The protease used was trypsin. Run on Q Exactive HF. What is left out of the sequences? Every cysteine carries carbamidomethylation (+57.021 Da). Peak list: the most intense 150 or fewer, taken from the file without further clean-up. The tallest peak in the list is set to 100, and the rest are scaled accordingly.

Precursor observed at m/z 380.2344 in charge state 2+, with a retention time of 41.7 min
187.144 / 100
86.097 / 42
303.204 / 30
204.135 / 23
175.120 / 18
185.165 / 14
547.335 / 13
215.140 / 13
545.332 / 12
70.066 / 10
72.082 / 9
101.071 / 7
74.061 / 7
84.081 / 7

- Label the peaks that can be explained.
  204.135 = y(2) +GK, 303.204 = y(3) +V, 545.332 = y(5) +LE, 215.140 = b(2) +TL, 74.061 = a(1), 187.144 = a(2), 72.082 = immonium V, 84.081 = immonium K-NH3, 86.097 = immonium L/I

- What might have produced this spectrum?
  TLLEVGK
Estimated probability: 95%
Next best: none found

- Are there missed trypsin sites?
  Missed cleavages: none.

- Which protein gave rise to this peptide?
  Beta sliding clamp (MLI01_01620, A0A4Y4B4R4, Microbacterium maritypicum), residues 197 to 203; it is shared, with other genes numbering 1.

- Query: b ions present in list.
  b2.

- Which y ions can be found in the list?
  y2, y3 and y5.